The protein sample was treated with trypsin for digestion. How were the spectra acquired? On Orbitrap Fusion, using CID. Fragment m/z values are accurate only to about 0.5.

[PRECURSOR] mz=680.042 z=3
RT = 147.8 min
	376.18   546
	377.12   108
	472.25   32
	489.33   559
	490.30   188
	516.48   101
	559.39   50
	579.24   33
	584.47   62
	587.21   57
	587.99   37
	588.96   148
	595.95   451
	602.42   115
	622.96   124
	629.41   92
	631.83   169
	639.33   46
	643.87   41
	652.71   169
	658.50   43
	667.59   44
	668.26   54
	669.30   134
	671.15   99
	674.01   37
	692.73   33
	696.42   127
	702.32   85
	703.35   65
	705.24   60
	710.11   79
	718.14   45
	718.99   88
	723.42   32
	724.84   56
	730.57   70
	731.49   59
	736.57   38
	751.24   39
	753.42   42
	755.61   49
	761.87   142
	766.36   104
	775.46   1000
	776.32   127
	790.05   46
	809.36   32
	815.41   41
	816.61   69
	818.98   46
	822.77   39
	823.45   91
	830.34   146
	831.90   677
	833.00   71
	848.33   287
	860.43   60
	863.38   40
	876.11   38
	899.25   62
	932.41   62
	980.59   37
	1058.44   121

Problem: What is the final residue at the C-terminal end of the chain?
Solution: Lysine, written K.

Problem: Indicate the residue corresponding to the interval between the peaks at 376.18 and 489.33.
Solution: Taking the difference yields 113.15, in agreement with leucine or isoleucine (L/I), residue mass 113.08.

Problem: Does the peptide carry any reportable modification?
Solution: Yes. Modification entry: carbamidomethylation on C1 and a TMT 6/10/11-plex tag on K16.

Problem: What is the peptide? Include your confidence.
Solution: C(cam)ESISGTLPISYQLLK(tmt)
Estimated confidence: 0.99

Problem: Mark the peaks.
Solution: 376.18: y1, 489.33: y2, 490.30: y2 13C, 595.95: y8++, 602.42: y3, 652.71: y9++, 718.99: b13++, 730.57: y4, 775.46: b14++ or y12++, 830.34: b8-H2O, 831.90: b15++ or y13++, 848.33: b8, 980.59: y6, 1058.44: b10

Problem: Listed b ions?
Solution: b8, b10 and b13.

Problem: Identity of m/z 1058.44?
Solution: m/z 1058.44: b10, the first 10 residues (CESISGTLPI), charge 1+.

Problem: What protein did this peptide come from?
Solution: Platelet endothelial cell adhesion molecule (PECAM1, P16284), residues 431 to 446.

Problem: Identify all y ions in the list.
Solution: y1, y2, y3, y4, y6, y8 and y9.